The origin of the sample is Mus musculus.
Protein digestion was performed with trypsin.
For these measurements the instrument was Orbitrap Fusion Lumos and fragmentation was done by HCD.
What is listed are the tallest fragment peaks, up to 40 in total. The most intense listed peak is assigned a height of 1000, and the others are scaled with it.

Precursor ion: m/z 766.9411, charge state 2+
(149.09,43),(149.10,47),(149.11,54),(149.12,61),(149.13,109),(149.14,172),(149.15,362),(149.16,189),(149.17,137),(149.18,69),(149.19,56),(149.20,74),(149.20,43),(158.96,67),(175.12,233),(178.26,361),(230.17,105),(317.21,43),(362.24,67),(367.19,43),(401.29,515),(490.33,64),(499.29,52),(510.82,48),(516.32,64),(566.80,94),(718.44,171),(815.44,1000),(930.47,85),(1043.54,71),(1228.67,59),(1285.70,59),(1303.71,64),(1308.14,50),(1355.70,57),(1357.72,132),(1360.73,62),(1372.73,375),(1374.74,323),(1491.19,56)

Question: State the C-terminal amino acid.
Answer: Arginine, R.

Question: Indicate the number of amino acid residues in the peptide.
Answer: Its length is 11 residues.

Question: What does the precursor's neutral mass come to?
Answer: Taking the proton mass 1.00728 off the m/z and then multiplying by 2 gives 1531.868 Da.

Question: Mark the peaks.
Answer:
y1	175.12
y3	401.29
y4	516.32
y7	815.44
y8	930.47
y9	1043.54
b2	490.33
b4	718.44
b8++	566.80
y4-NH3	499.29

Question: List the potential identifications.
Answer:
* GK[TMTpro]LDGNQDLIR (confidence 99%)

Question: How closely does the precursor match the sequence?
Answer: The theoretical value, m/z 766.9394, yields a relative error of +2.2 ppm.